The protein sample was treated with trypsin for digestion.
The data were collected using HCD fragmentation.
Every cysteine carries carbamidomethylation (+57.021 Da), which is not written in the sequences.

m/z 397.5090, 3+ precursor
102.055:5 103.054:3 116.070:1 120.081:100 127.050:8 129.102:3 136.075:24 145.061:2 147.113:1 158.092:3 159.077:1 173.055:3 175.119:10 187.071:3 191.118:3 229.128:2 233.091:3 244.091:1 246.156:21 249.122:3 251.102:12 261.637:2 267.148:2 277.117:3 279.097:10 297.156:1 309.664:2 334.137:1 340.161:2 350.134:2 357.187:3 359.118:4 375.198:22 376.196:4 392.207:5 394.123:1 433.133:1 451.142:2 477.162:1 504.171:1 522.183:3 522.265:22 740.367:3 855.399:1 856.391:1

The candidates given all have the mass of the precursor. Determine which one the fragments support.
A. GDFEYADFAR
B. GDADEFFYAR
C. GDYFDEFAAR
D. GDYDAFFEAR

The answer is D. In terms of matched b and y ions, the counts are 3 for A, 5 for B, 5 for C and 10 for D.

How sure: confident
Peak identities:
m/z 102.06: imm. E
m/z 120.08: imm. F
m/z 136.08: imm. Y
m/z 145.06: a2
m/z 158.09: y1-NH3
m/z 159.08: int(DA-CO)
m/z 173.06: b2
m/z 175.12: y1
m/z 187.07: int(DA)
m/z 229.13: y2-NH3
m/z 246.16: y2
m/z 249.12: int(FE-CO)
m/z 251.10: int(DY-CO)
m/z 261.64: y4²⁺
m/z 277.12: int(FE)
m/z 279.10: int(DY)
m/z 334.14: int(DAF)
m/z 340.16: y8³⁺
m/z 350.13: int(YDA)
m/z 357.19: y3-H2O
m/z 375.20: y3
m/z 394.12: int(DYD)
m/z 433.13: b4-H2O
m/z 451.14: b4
m/z 504.17: b5-H2O
m/z 522.18: b5
m/z 522.27: y4
m/z 740.37: y6
m/z 855.40: y7